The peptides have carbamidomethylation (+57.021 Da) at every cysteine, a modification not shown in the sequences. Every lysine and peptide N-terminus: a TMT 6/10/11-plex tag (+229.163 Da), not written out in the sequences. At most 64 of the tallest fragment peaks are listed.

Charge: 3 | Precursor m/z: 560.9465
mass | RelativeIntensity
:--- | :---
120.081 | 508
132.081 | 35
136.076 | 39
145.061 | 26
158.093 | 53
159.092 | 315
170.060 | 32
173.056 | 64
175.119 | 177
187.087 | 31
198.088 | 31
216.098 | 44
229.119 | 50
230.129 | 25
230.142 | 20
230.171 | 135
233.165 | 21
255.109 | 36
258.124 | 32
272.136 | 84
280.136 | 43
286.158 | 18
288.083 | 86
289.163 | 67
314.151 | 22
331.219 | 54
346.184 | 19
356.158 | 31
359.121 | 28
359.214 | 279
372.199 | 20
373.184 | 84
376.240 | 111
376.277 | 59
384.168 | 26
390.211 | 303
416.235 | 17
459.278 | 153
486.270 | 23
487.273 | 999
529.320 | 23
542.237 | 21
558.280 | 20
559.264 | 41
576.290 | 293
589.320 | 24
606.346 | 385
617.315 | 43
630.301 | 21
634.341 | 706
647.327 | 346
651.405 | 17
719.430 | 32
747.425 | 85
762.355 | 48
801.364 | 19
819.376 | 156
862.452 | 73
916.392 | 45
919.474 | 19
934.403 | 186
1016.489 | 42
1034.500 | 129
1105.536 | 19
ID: EQFLDGDAWTNR (prob. 0.99)
Mods: only the fixed ones
Calculated mass: 1679.8106 Da
Precursor mass error: +4.2 ppm
Protein: Calreticulin (Calr, P14211)
Position in protein: 25-36
Neutral mass: 1679.818 Da
Labelled peaks:
  120.081 immonium F
  145.061 int. DG-CO
  158.093 y1-NH3
  159.092 immonium W
  173.056 int. DG
  175.119 y1
  198.088 int. TN-H2O
  216.098 int. TN
  229.119 int. LD
  230.129 int. AW-CO
  230.171 cleaved tag
  258.124 int. AW
  272.136 y2-NH3
  280.136 y4-NH3++
  288.083 int. DGD
  289.163 y2
  331.219 a1
  359.121 int. DGDA
  359.214 b1
  372.199 y3-H2O
  373.184 y3-NH3
  390.211 y3
  459.278 a2
  487.273 b2
  558.280 y4-H2O
  559.264 y4-NH3
  576.290 y4
  606.346 a3
  617.315 b3-NH3
  630.301 y5-NH3
  634.341 b3
  647.327 y5
  719.430 a4
  747.425 b4
  762.355 y6
  801.364 y7-H2O
  819.376 y7
  862.452 b5
  916.392 y8-H2O
  919.474 b6
  934.403 y8
  1016.489 b7-H2O
  1034.500 b7
  1105.536 b8

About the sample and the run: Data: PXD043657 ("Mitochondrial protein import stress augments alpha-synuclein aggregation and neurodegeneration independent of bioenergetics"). In terms of species, the sample is from Mus musculus. Sample conditions: material: spinal cord, Triton X-100 insoluble fraction; extract: 0.5% Triton X-100 insoluble fraction. The proteins had been digested by trypsin. Measured on Orbitrap Fusion Lumos.